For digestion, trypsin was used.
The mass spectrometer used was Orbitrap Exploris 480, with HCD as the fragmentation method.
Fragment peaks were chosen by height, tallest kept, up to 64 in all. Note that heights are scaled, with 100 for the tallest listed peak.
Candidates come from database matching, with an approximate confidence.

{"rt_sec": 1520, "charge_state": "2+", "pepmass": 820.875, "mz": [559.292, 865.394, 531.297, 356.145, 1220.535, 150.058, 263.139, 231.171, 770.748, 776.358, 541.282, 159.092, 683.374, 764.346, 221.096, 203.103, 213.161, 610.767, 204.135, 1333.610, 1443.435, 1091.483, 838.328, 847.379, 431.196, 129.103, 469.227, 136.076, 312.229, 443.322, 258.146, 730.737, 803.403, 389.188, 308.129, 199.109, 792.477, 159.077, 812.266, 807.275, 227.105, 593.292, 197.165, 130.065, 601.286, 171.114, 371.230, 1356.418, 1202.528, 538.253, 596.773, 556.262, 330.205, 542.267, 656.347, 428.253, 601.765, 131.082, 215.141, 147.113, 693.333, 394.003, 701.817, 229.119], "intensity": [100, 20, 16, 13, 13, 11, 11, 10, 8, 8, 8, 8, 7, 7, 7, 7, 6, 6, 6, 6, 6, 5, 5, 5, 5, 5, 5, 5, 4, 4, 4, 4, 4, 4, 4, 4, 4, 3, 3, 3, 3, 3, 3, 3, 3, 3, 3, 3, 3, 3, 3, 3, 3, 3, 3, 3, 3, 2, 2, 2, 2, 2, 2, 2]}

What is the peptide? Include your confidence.
IDDKEYTPEEISAM [99%]

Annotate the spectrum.
m/z 136.076: immonium Y
m/z 150.058: y1
m/z 221.096: y2
m/z 229.119: b2
m/z 308.129: y3
m/z 356.145: int. PEE
m/z 469.227: int. PEEI
m/z 556.262: int. PEEIS
m/z 601.286: b5
m/z 601.765: b10-H2O++
m/z 610.767: b10++
m/z 701.817: b12-H2O++
m/z 764.346: b6
m/z 776.358: y7
m/z 847.379: b7-H2O
m/z 865.394: b7
m/z 1091.483: b9
m/z 1202.528: b10-H2O
m/z 1220.535: b10
m/z 1333.610: b11

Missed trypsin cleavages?
Missed cleavages: 1; C-terminal to K4.

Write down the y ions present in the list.
y1, y2, y3 and y7.

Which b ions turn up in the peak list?
b2, b5, b6, b7, b9, b10 and b11.

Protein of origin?
Chaperone protein DnaK (dnaK, A0A1M4T166, Desulfofundulus australicus), residues 81 to 94 (other genes whose proteins hold it: 1).